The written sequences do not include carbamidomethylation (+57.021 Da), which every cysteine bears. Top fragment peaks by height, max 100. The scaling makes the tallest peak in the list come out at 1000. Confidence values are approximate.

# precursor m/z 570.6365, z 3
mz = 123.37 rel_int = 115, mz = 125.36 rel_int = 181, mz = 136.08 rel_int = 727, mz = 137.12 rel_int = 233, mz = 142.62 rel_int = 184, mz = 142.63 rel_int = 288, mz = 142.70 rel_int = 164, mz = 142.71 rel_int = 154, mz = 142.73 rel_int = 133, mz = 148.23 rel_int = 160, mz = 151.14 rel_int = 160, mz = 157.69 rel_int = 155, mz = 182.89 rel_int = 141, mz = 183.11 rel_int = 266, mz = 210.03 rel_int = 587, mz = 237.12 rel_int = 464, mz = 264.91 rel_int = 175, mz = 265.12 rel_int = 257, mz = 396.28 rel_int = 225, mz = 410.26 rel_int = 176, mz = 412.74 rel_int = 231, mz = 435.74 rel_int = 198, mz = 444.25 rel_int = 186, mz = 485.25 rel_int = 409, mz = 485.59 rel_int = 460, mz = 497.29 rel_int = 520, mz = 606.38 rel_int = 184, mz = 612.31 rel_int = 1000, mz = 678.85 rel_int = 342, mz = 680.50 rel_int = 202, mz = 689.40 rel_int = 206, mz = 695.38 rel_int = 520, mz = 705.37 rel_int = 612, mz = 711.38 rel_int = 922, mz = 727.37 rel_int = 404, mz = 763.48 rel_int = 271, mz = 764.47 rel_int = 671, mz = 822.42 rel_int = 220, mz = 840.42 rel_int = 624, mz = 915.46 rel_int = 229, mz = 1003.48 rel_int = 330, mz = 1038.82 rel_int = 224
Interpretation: K[+4.0251]K[+4.0251]DPETYEVDSGTTK[+4.0251]
ID confidence: 0.99
Close rivals: n/a
Calculated mass: 1708.8909 Da; Explained intensity: 38%; Bonds covered: 8 of 14; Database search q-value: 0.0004; Taxon: Homo sapiens; Order taken from the database: K1-E5, G12-T14
Peak labels:
ion	m/z
imm(Y)	136.08
y1	151.14
y4	410.26
b7 2+	435.74
y5	497.29
b5	606.38
y6	612.31
b6-H2O	689.40
y7	711.38
y8-H2O	822.42
y8	840.42
y9	1003.48

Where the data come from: Taxon: Homo sapiens. Recorded for this sample: strain: HEK293T; material: cells; extract: FLAG pull-down of PP7-tagged RNA. Protease: trypsin. The instrument was Orbitrap Fusion, and the fragmentation method was HCD.